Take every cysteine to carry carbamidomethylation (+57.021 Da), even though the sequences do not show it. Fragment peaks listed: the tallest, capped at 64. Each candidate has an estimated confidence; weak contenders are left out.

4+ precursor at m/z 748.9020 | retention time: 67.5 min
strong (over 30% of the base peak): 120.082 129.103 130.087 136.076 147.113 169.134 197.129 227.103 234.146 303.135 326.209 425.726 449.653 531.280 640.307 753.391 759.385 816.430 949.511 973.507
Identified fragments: 147.113 -> y1 | 234.146 -> y2 | 531.280 -> y5 | 759.385 -> y7 | 640.307 -> b6 | 753.391 -> b7 | 425.726 -> b8^2 | 949.511 -> b9 | 129.103 -> y1-H2O | 130.087 -> y1-NH3 | 169.134 -> int(PV-CO) | 197.129 -> int(PV) | 227.103 -> int(PE) | 136.076 -> imm. Y
Potential peptides: {"APRADELPVVSNLILDRNPYLDPEASK": "probable"}
PTMs: none
Molecular formula: C132H214N36O43
Calculated mass: 2991.5665 Da
Precursor mass error: +4.1 ppm
Matched intensity: 71%
Cleavages seen: 8 of 26
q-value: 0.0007
From protein: Monocyte differentiation antigen CD14 (CD14, Q9TTT3)
Residues: 308-334
Stretches of unproven order: A1-E6, V10-Y20, L21-D22, P23-A25

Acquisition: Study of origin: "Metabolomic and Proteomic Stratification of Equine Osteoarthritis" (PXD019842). This sample is of Equus caballus origin. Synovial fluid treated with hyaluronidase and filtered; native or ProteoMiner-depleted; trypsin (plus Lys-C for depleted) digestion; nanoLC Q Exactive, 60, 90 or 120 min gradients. Recorded for this sample: material: synovial fluid; extract: ProteoMiner depleted. Protease for the digest: trypsin. Data acquired on Q Exactive.